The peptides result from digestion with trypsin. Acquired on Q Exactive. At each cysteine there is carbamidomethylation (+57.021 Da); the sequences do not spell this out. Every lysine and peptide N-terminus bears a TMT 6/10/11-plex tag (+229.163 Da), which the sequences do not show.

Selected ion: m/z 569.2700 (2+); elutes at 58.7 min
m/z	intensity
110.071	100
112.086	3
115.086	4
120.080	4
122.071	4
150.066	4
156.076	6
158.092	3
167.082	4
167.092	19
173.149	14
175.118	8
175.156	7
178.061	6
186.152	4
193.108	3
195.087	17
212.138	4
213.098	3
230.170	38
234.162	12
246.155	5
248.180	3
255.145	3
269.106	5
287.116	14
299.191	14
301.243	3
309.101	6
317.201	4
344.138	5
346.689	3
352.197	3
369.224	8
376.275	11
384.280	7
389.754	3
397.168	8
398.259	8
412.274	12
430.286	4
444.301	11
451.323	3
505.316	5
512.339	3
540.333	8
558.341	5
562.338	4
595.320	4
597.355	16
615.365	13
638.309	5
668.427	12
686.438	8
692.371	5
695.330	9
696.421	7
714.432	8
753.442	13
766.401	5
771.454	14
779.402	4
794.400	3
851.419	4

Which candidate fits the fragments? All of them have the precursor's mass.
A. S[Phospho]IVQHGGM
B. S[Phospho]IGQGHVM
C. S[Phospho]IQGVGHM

C
How many b and y ions match? 1 for A, 2 for B and 7 for C.

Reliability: 99%
Fragment ions: 110.071 = H immonium; 230.170 = intact tag; 269.106 = y2-H2O; 287.116 = y2; 344.138 = y3; 397.168 = b1; 412.274 = b2-H3PO4; 540.333 = b3-H3PO4; 597.355 = b4-H3PO4; 638.309 = b3; 695.330 = b4; 696.421 = b5-H3PO4; 753.442 = b6-H3PO4; 766.401 = a5; 794.400 = b5; 851.419 = b6